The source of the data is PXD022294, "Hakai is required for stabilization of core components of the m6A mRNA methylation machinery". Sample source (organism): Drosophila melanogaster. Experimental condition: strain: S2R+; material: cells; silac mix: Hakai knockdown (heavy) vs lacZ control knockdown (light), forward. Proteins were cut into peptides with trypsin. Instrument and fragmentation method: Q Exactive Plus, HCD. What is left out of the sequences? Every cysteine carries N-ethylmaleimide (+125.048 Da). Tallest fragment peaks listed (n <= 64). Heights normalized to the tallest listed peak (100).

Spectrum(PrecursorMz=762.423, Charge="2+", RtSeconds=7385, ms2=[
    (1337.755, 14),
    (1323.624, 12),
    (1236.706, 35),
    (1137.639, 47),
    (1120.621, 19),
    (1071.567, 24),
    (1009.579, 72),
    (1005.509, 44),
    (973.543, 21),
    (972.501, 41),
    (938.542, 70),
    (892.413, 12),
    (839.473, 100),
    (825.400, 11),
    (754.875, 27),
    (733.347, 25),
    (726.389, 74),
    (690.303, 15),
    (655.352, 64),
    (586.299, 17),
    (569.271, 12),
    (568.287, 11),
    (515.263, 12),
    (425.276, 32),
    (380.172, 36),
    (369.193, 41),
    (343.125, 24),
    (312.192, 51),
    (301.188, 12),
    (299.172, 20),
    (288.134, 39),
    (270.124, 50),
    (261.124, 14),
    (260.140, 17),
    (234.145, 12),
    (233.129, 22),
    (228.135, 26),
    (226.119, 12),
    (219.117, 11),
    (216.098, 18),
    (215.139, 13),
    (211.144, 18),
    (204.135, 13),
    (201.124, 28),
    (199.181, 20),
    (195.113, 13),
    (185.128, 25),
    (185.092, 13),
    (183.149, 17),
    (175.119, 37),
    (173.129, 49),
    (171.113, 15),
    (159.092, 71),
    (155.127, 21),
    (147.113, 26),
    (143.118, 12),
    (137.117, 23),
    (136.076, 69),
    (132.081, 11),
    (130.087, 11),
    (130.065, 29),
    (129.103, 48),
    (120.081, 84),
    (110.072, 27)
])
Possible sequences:
* WTVQAVLAGSDQLK(+8.01): firm, 99%
Molecular formula: C62[13C]6H110N16[15N]2O21 | Bond coverage: 9 of 13 | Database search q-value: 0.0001 | Taxon: Drosophila melanogaster | Observed mass: 1522.831 Da | Order not shown by the fragments: G9-L13
Peak labels: {"137.117": "y1-H2O", "143.118": "internal AV-CO", "155.127": "y1", "159.092": "imm(W)", "171.113": "internal AV", "173.129": "internal TV-CO", "185.128": "internal LA", "201.124": "internal TV", "216.098": "internal AGS", "228.135": "internal VQ", "260.140": "a2", "270.124": "b2-H2O", "288.134": "b2", "299.172": "internal VQA", "369.193": "b3-H2O", "515.263": "b4", "568.287": "b5-H2O", "569.271": "b5-NH3", "586.299": "b5", "655.352": "y6", "726.389": "y7", "839.473": "y8", "938.542": "y9", "1009.579": "y10", "1120.621": "y11-NH3", "1137.639": "y11", "1236.706": "y12", "1337.755": "y13"}